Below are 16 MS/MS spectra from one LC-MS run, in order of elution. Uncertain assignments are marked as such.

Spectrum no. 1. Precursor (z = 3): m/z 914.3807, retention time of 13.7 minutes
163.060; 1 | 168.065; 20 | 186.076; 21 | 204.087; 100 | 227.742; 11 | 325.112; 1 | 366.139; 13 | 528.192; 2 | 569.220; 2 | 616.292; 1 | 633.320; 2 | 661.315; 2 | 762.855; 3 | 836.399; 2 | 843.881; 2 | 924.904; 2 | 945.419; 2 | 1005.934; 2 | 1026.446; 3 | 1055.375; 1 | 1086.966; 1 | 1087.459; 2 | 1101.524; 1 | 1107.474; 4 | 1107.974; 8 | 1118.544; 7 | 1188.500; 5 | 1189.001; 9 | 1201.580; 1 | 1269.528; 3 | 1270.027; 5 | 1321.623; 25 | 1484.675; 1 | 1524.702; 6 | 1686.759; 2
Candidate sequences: none found

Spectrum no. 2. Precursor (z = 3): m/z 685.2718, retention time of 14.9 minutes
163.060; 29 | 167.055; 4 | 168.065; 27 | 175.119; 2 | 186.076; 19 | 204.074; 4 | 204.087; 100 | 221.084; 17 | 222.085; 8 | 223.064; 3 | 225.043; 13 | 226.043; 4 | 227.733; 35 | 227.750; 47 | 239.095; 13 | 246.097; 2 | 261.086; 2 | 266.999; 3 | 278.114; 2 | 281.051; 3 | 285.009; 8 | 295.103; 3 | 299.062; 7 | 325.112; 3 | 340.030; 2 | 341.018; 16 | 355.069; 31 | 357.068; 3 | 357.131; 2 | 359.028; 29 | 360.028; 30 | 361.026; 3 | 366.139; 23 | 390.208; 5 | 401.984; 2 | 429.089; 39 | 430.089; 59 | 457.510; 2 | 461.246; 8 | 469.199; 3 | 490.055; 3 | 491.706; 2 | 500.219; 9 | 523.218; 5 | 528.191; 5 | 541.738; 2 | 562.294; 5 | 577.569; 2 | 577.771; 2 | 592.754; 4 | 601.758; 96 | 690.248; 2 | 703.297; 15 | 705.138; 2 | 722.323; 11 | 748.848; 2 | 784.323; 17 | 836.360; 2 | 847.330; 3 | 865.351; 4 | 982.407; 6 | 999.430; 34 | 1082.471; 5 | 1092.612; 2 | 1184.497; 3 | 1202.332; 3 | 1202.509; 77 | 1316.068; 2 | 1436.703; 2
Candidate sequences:
1) YN[Glycan:HexNAc2Hex4]C[Carbamidomethyl]TATNR, probability 90%
Mods: an N-glycan of composition HexNAc2Hex4 on N2 and carbamidomethylation on C3
Chemical formula: C79H128N16O45S
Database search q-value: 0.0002
Peak annotations: y1 175.119, y3 390.208, y4 461.246, y5 562.294, y6 722.323, y7 836.360, b2 278.114, b2-NH3 261.086, ox HexNAc-2H2O 168.065, ox HexNAc-H2O 186.076, ox HexNAc 204.087, ox HexHexNAc 366.139, Y2+++ 469.199, Y0++ 500.219, Y3+++ 523.218, ox Hex2HexNAc 528.191, Y1++ 601.758, Y2++ 703.297, Y3++ 784.323, Y4++ 865.351, Y0 999.430, Y1 1202.509

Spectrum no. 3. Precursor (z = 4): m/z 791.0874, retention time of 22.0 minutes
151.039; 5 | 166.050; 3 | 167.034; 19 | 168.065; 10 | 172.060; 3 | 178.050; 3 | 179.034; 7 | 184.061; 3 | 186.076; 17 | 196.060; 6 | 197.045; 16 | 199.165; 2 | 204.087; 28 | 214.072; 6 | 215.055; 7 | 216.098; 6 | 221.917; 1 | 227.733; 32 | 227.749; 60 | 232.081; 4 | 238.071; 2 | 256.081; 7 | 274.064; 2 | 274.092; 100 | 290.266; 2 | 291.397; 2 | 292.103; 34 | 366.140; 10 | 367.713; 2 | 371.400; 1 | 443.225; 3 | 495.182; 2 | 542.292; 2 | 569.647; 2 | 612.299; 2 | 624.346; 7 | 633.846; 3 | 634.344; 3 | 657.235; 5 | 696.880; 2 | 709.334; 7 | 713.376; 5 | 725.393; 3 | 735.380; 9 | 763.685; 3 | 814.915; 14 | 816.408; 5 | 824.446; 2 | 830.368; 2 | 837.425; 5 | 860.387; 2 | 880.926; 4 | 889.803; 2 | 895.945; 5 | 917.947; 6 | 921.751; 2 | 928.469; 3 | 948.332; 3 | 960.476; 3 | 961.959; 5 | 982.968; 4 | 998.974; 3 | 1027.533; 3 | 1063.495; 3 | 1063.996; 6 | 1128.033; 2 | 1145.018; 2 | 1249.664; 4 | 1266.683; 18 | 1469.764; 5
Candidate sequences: no confident match

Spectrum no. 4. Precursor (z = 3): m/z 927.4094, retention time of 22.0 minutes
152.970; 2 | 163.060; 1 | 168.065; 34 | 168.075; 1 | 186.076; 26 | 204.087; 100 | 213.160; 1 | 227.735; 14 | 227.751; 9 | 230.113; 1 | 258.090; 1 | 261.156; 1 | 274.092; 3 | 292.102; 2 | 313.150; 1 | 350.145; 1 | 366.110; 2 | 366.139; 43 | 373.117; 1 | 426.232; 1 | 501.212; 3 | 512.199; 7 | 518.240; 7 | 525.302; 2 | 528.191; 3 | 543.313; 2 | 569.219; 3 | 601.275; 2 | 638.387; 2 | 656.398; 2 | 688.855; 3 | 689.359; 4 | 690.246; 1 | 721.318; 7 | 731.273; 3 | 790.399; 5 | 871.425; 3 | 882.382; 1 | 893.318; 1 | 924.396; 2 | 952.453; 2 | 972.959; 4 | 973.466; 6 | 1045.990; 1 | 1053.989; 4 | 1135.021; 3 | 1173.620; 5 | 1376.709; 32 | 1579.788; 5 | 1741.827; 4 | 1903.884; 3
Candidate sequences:
1) LVTQTIPC[Carbamidomethyl]NK carrying about 1607 Da of N-glycan of unsettled composition, probability 90%
Peak annotations: y2 261.156, y4 518.240, b2 213.160, b5 543.313, b6 656.398, y4-NH3 501.212, b5-H2O 525.302, b6-H2O 638.387, ox HexNAc-2H2O 168.065, ox HexNAc-H2O 186.076, ox HexNAc 204.087, ox HexHexNAc 366.139, ox HexHexNAcFuc 512.199, ox Hex2HexNAc 528.191, Y1++ 688.855, Y2++ 790.399, Y3++ 871.425, Y4++ 952.453, Y0 1173.620, Y1 1376.709, Y2 1579.788, Y3 1741.827, Y4 1903.884, internal TQ 230.113, internal PC[Carbamidomethyl] 258.090, Y1++ iso1 689.359

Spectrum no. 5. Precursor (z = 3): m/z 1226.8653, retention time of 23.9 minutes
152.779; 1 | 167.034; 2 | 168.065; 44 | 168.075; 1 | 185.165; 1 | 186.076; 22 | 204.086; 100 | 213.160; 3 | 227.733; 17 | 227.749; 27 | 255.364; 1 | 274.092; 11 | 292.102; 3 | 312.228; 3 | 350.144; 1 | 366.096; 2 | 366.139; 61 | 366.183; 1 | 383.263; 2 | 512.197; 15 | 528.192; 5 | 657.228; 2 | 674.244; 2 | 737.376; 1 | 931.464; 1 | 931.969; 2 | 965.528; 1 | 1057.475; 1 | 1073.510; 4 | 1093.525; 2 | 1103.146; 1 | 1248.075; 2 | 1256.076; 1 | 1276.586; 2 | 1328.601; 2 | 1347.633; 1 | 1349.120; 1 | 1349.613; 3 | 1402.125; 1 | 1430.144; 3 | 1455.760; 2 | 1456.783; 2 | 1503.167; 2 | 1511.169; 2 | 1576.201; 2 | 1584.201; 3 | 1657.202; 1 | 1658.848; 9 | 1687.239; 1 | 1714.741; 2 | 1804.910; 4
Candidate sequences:
1) VLVAPPSEEAN[Glycan:HexNAc4Hex6Fuc1NeuAc1]TTK via the M+1 peak, probability 90%
Mods: an N-glycan of composition HexNAc4Hex6Fuc1NeuAc1 on N11
Chemical formula: C148H245N21O85
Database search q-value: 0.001
Peak annotations: y10 1073.510, b2 213.160, b3 312.228, b4 383.263, a2 185.165, ox HexNAc-2H2O 168.065, ox HexNAc-H2O 186.076, ox HexNAc 204.086, ox NeuAc-H2O 274.092, ox NeuAc 292.102, ox HexHexNAc 366.139, ox HexHexNAcFuc 512.197, ox Hex2HexNAc 528.192, ox HexHexNAcNeuAc 657.228, Y2++ 931.464, Y4++ 1093.525, Y0 1455.760, Y1 1658.848, Y1+Fuc 1804.910, Y2++ iso1 931.969

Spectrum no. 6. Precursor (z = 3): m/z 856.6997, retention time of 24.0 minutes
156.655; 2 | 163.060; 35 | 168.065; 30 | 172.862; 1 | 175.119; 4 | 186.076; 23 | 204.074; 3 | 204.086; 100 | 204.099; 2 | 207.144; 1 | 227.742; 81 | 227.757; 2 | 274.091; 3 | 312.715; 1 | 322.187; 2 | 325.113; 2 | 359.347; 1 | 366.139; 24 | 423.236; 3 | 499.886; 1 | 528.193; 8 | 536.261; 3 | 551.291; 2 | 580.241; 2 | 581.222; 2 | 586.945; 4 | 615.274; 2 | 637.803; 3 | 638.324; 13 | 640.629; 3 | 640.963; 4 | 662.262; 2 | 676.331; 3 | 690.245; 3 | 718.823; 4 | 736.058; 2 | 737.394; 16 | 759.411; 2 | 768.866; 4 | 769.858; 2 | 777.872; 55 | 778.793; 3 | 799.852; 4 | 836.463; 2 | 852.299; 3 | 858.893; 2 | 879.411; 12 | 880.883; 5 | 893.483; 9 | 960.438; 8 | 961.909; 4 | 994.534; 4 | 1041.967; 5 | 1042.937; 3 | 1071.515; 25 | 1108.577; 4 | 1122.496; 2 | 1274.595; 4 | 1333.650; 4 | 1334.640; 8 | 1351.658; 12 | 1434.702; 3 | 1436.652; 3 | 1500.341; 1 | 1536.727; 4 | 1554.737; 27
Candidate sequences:
1) EN[Glycan:HexNAc2Hex5]NTGVVSQTFR, probability 90%
Mods: an N-glycan of composition HexNAc2Hex5 on N2
Chemical formula: C102H166N20O56
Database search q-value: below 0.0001
Peak annotations: y1 175.119, y2 322.187, y3 423.236, y4 551.291, y5 638.324, y6 737.394, y7 836.463, y8 893.483, y9 994.534, y10 1108.577, b6 615.274, ox HexNAc-2H2O 168.065, ox HexNAc-H2O 186.076, ox HexNAc 204.086, ox HexHexNAc 366.139, ox Hex2HexNAc 528.193, Y3+++ 640.629, Y0++ 676.331, Y1++ 777.872, Y2++ 879.411, Y3++ 960.438, Y5++ 1122.496, Y0 1351.658, Y1 1554.737, Y3+++ iso1 640.963

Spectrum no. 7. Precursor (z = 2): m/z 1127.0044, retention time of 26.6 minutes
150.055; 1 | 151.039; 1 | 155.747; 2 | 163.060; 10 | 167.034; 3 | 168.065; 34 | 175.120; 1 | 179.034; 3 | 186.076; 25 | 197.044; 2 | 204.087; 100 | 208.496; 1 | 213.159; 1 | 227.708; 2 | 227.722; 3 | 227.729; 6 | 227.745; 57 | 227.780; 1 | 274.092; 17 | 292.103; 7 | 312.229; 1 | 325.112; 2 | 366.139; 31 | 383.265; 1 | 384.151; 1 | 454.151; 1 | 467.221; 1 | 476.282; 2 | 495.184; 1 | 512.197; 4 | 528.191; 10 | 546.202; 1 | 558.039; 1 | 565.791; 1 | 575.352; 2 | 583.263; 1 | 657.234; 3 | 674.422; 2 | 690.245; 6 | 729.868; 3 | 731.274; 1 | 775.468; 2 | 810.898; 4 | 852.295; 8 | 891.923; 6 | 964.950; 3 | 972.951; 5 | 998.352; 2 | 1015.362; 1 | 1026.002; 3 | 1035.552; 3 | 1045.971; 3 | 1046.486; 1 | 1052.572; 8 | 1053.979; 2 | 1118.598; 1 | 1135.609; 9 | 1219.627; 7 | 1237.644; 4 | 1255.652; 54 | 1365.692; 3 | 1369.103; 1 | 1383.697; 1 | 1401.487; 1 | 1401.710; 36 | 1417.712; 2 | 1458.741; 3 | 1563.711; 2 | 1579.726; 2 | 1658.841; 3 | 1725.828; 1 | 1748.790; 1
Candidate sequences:
1) NYTVVLSTR plus an N-glycan near 1200 Da; its composition is open, probability 90%
Peak annotations: y1 175.120, y4 476.282, y5 575.352, y6 674.422, y7 775.468, ox HexNAc-2H2O 168.065, ox HexNAc-H2O 186.076, ox HexNAc 204.087, ox HexHexNAc 366.139, ox HexHexNAcFuc 512.197, ox Hex2HexNAc 528.191, Y2++ 729.868, Y3++ 810.898, Y4++ 891.923, Y5++ 972.951, Y0 1052.572, Y1 1255.652, Y1+Fuc 1401.710, Y2 1458.741, internal VL 213.159, internal VVL 312.229

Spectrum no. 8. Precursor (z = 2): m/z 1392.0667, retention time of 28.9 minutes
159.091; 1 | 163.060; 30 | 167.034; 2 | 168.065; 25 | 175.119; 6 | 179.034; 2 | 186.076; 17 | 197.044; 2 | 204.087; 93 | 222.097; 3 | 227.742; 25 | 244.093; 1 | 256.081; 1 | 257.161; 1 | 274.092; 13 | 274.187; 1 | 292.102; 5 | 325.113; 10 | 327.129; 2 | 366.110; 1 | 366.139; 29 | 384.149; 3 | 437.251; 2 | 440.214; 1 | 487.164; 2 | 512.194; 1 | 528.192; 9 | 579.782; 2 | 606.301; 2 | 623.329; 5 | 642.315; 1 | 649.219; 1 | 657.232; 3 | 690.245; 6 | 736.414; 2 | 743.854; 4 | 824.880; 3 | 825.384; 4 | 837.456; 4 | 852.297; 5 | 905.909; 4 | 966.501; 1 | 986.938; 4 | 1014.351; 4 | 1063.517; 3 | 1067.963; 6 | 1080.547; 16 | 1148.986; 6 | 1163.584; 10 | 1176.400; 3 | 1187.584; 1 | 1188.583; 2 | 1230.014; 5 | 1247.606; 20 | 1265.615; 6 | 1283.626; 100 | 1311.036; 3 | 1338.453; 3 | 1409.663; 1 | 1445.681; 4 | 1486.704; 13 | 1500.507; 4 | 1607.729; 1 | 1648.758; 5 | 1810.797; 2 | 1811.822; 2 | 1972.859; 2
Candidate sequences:
1) NETIWYVR plus an N-glycan near 1703 Da; its composition is open, probability 90%
Peak annotations: y1 175.119, y2 274.187, y3 437.251, y4 623.329, y5 736.414, y6 837.456, y7 966.501, b2 244.093, y2-NH3 257.161, y4-NH3 606.301, b3-H2O 327.129, b4-H2O 440.214, ox HexNAc-2H2O 168.065, ox HexNAc-H2O 186.076, ox HexNAc 204.087, ox HexHexNAc 366.139, ox Hex2HexNAc 528.192, Y1++ 642.315, Y2++ 743.854, Y3++ 824.880, Y4++ 905.909, Y5++ 986.938, Y0 1080.547, Y1 1283.626, Y2 1486.704, Y3 1648.758, Y4 1810.797, Y5 1972.859, immonium W 159.091, Y3++ iso1 825.384

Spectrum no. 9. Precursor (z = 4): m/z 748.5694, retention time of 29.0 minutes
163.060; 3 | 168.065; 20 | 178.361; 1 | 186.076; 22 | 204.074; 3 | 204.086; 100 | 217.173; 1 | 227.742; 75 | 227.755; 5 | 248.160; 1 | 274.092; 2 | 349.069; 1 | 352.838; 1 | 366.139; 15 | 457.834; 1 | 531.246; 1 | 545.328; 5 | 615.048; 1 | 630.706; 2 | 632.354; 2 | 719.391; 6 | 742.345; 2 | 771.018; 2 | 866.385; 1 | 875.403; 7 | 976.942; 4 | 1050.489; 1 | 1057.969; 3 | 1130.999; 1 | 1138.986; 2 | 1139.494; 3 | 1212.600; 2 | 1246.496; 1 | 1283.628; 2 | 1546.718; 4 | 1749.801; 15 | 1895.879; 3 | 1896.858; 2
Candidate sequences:
1) GN[Glycan:HexNAc4Hex3Fuc1]YSC[Carbamidomethyl]FVSSPSITK, probability 90%
Mods: an N-glycan of composition HexNAc4Hex3Fuc1 on N2 and carbamidomethylation on C5
Chemical formula: C123H195N21O62S
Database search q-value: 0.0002
Peak annotations: y2 248.160, y5 545.328, y6 632.354, y7 719.391, y11 1212.600, ox HexNAc-2H2O 168.065, ox HexNAc-H2O 186.076, ox HexNAc 204.086, ox HexHexNAc 366.139, Y1++ 875.403, Y2++ 976.942, Y3++ 1057.969, Y4++ 1138.986, Y0 1546.718, Y1 1749.801, Y4++ iso1 1139.494

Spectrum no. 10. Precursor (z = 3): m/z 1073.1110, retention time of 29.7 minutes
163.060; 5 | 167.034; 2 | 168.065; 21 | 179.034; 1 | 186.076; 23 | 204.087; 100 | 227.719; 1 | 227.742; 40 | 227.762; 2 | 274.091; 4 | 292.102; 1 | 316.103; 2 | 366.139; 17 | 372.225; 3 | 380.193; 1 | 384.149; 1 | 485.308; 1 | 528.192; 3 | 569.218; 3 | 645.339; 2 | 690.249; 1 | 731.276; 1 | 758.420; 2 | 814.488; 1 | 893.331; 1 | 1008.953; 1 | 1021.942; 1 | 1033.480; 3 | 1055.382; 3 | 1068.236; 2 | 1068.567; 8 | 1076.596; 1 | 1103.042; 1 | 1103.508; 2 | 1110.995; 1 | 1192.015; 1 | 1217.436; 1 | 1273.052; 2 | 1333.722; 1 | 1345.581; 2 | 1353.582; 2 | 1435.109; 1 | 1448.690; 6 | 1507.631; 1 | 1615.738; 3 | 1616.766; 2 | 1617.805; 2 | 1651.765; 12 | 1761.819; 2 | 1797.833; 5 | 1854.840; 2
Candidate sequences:
1) NSTLC[Carbamidomethyl]DLC[Carbamidomethyl]IGPAK with an N-glycan of about 1769 Da, composition not settled, probability 90%
Peak annotations: y4 372.225, y5 485.308, y6 645.339, y7 758.420, y9 1033.480, ox HexNAc-2H2O 168.065, ox HexNAc-H2O 186.076, ox HexNAc 204.087, ox HexHexNAc 366.139, ox Hex2HexNAc 528.192, Y3++ 1008.953, Y0 1448.690, Y1 1651.765, Y1+Fuc 1797.833, Y2 1854.840

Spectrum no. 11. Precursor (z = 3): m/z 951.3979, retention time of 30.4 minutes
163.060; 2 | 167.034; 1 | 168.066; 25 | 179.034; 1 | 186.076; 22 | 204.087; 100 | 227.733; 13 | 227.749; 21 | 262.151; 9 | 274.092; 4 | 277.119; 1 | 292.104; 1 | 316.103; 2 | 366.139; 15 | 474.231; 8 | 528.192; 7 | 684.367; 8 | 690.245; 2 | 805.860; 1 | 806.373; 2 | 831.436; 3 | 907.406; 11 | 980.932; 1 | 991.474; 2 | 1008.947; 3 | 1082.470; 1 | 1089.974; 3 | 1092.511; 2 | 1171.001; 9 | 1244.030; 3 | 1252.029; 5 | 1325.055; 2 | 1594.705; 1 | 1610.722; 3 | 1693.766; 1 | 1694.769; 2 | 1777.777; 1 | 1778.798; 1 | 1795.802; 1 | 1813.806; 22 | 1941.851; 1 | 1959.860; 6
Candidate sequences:
1) FENQTC[Carbamidomethyl]FPLPDSR with an N-glycan of about 1241 Da, composition not settled, probability 90%
Peak annotations: y2 262.151, y4 474.231, y6 684.367, y7 831.436, y8 991.474, y9 1092.511, b2 277.119, ox HexNAc-2H2O 168.066, ox HexNAc-H2O 186.076, ox HexNAc 204.087, ox HexHexNAc 366.139, ox Hex2HexNAc 528.192, Y0++ 805.860, Y1++ 907.406, Y2++ 1008.947, Y3++ 1089.974, Y4++ 1171.001, Y5++ 1252.029, Y0 1610.722, Y1 1813.806, Y1+Fuc 1959.860

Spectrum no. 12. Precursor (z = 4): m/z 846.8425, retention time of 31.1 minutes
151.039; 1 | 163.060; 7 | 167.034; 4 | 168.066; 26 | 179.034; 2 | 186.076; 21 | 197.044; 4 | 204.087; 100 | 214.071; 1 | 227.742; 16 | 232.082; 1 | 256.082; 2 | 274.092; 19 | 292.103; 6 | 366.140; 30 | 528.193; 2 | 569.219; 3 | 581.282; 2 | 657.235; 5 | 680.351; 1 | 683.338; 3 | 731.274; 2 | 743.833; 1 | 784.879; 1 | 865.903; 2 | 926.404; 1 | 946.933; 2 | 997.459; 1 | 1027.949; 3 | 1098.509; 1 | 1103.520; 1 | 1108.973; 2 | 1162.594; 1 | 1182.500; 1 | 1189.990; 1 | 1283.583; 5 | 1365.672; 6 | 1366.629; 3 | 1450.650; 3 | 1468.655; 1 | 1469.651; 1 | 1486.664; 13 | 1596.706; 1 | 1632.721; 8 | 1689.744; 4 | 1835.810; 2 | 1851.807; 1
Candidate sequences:
1) N[Glycan:HexNAc5Hex4Fuc1NeuAc1]ATGMEVGWYR, probability 90%
Mods: an N-glycan of composition HexNAc5Hex4Fuc1NeuAc1 on N1
Chemical formula: C137H214N22O74S
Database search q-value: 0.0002
Peak annotations: y4 581.282, y5 680.351, y8 997.459, y9 1098.509, ox HexNAc-2H2O 168.066, ox HexNAc-H2O 186.076, ox HexNAc 204.087, ox NeuAc-H2O 274.092, ox NeuAc 292.103, ox HexHexNAc 366.140, ox Hex2HexNAc 528.193, ox HexHexNAcNeuAc 657.235, Y1++ 743.833, Y3++ 926.404, Y0 1283.583, Y1 1486.664, Y1+Fuc 1632.721, Y2 1689.744, Y2+Fuc 1835.810, Y3 1851.807

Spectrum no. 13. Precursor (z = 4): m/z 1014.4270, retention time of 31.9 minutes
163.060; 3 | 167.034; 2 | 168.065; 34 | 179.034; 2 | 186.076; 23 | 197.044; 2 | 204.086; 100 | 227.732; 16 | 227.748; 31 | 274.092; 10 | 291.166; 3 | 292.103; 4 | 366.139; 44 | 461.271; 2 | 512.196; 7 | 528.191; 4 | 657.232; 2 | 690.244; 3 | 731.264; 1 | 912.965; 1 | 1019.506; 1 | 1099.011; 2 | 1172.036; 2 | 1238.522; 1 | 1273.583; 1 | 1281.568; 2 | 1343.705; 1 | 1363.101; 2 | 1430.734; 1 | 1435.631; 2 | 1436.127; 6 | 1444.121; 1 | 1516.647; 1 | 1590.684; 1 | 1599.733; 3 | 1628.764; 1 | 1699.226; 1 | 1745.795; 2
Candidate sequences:
1) TN[Glycan:HexNAc4Hex5Fuc1NeuAc1]STC[Carbamidomethyl]SPNLDAC[Carbamidomethyl]LVAVSGK via the M+1 peak, probability 90%
Mods: an N-glycan of composition HexNAc4Hex5Fuc1NeuAc1 on N2, carbamidomethylation on C5 and carbamidomethylation on C12
Chemical formula: C159H265N29O88S2
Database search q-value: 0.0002
Peak annotations: y3 291.166, y5 461.271, y10 1019.506, y13 1343.705, y14 1430.734, b7-NH3 731.264, b14-NH3 1516.647, ox HexNAc-2H2O 168.065, ox HexNAc-H2O 186.076, ox HexNAc 204.086, ox NeuAc-H2O 274.092, ox NeuAc 292.103, ox HexHexNAc 366.139, ox HexHexNAcFuc 512.196, ox Hex2HexNAc 528.191, ox HexHexNAcNeuAc 657.232, Y1++ 1099.011, Y1+Fuc++ 1172.036, Y2+Fuc++ 1273.583, Y3++ 1281.568

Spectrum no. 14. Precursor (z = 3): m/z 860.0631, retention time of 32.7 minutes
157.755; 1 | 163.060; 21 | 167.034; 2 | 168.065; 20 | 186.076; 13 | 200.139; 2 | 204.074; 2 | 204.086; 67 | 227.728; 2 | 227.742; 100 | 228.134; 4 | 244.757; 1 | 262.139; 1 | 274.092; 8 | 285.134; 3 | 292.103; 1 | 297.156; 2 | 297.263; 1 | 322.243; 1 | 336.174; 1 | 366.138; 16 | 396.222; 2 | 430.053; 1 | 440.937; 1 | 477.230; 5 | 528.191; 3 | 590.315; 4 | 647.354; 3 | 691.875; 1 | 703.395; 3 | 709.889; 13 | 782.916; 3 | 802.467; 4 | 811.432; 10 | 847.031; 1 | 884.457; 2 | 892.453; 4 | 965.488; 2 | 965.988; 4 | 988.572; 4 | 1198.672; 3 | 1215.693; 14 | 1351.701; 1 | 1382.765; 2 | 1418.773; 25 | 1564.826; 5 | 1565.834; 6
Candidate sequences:
1) NLSVVILGASDK plus an N-glycan near 1362 Da; its composition is open, probability 90%
Peak annotations: y2 262.139, y5 477.230, y6 590.315, y7 703.395, y8 802.467, y10 988.572, b2 228.134, b3-H2O 297.156, b4-H2O 396.222, a2 200.139, ox HexNAc-2H2O 168.065, ox HexNAc-H2O 186.076, ox HexNAc 204.086, ox HexHexNAc 366.138, ox Hex2HexNAc 528.191, Y1++ 709.889, Y1+Fuc++ 782.916, Y2++ 811.432, Y2+Fuc++ 884.457, Y3++ 892.453, Y0 1215.693, Y1 1418.773, Y1+Fuc 1564.826, Y1+Fuc iso1 1565.834

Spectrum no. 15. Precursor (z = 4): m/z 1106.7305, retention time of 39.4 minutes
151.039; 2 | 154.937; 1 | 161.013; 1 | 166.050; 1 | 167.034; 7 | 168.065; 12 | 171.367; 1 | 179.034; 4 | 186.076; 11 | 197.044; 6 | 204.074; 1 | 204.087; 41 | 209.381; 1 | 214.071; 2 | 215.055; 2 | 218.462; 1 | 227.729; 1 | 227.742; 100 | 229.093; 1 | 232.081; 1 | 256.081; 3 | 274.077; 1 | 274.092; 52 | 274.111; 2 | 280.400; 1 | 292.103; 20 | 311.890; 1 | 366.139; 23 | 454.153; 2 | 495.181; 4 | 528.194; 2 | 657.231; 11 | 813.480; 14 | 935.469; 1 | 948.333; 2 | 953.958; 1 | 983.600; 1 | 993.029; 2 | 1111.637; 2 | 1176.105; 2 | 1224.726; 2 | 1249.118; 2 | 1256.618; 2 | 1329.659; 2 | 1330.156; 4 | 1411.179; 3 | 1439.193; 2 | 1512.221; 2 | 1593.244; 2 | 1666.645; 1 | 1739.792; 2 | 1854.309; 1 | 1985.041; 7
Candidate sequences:
1) NNVTEIQGIPGAASGLIK carrying about 2642 Da of N-glycan of unsettled composition, probability 90%
Peak annotations: y9 813.480, y12 1111.637, y13 1224.726, b2 229.093, ox HexNAc-2H2O 168.065, ox HexNAc-H2O 186.076, ox HexNAc 204.087, ox NeuAc-H2O 274.092, ox NeuAc 292.103, ox HexHexNAc 366.139, ox Hex2HexNAc 528.194, ox HexHexNAcNeuAc 657.231, Y1++ 993.029, Y4++ 1256.618, Y1 1985.041

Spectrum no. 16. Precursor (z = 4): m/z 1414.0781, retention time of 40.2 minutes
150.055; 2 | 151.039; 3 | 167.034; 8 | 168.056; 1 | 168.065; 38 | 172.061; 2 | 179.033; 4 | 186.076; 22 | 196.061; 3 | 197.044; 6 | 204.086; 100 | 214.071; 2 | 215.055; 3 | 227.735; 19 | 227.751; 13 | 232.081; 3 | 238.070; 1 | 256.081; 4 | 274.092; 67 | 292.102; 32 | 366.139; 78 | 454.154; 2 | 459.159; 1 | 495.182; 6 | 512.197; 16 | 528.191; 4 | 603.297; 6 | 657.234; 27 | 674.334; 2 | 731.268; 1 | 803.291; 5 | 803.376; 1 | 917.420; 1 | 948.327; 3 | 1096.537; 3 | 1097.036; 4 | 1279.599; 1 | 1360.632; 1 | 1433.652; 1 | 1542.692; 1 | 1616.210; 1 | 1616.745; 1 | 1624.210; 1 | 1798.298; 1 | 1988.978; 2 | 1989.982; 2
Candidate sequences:
1) AVISLLN[Glycan:HexNAc6Hex7Fuc1NeuAc4]ETMNEAPEETK via the M+1 peak, probability 90%
Mods: an N-glycan of composition HexNAc6Hex7Fuc1NeuAc4 on N7
Chemical formula: C224H367N31O133S
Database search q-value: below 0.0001
Peak annotations: y5 603.297, y6 674.334, y7 803.376, y8 917.420, ox HexNAc-2H2O 168.065, ox HexNAc-H2O 186.076, ox HexNAc 204.086, ox NeuAc-H2O 274.092, ox NeuAc 292.102, ox HexHexNAc 366.139, ox HexHexNAcFuc 512.197, ox Hex2HexNAc 528.191, ox HexHexNAcNeuAc 657.234, Y1++ 1096.537, Y0 1988.978, Y1++ iso1 1097.036, Y0 iso1 1989.982

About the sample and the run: The peptides result from digestion with trypsin. Peptides were fragmented with HCD.